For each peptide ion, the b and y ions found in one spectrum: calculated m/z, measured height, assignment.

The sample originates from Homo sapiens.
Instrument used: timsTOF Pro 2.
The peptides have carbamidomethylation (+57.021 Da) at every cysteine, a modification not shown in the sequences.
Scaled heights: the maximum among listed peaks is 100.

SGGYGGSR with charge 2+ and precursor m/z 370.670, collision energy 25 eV
376.194 (rel. 100.0) [y4]
539.257 (rel. 74.3) [y5]
596.279 (rel. 60.9) [y6]
653.300 (rel. 47.5) [y7]
319.172 (rel. 36.6) [y3]
365.146 (rel. 29.7) [b4]
262.151 (rel. 28.7) [y2]
422.167 (rel. 13.9) [b5]
202.082 (rel. 10.4) [b3]